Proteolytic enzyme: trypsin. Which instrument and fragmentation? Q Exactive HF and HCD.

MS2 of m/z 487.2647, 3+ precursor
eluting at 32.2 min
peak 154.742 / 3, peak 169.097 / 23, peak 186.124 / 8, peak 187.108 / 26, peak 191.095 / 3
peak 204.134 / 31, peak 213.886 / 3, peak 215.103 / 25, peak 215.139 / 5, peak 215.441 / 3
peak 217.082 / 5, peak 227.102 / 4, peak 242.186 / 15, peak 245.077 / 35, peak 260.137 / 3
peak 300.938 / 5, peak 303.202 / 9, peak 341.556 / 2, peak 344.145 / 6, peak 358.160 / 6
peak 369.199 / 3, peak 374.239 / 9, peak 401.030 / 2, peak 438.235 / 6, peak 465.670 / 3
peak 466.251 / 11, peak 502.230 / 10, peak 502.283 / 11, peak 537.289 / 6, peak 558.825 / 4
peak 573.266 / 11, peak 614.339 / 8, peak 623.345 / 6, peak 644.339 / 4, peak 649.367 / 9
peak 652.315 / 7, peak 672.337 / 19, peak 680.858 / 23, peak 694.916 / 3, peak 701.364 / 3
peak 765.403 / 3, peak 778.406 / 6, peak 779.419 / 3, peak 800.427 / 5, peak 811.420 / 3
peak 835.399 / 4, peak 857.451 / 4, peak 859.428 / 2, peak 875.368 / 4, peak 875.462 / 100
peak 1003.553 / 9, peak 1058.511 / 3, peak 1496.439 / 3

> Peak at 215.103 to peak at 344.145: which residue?
The gap equals 129.042 and corresponds to glutamate (E), which has a residue mass of 129.043.

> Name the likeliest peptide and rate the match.
  VDELKPEFQAVGK | almost certain

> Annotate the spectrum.
186.124 = y(2)-H2O, 187.108 = a(2), 204.134 = y(2), 215.103 = b(2), 217.082 = int(DE-CO), 227.102 = int(PE), 242.186 = int(LK), 245.077 = int(DE), 303.202 = y(3), 344.145 = b(3), 358.160 = int(DEL), 374.239 = y(4), 438.235 = y(8)++, 502.230 = int(PEFQ), 502.283 = y(9)++, 558.825 = y(10)++, 573.266 = int(PEFQA), 614.339 = y(11)-H2O++, 623.345 = y(11)++, 649.367 = y(6), 672.337 = int(PEFQAV), 680.858 = y(12)++, 778.406 = y(7), 811.420 = b(7), 857.451 = y(8)-H2O, 875.462 = y(8), 1003.553 = y(9)

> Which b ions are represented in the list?
b2, b3 and b7.

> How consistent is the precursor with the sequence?
m/z calculated: 487.2646. Resulting error: +0.3 ppm.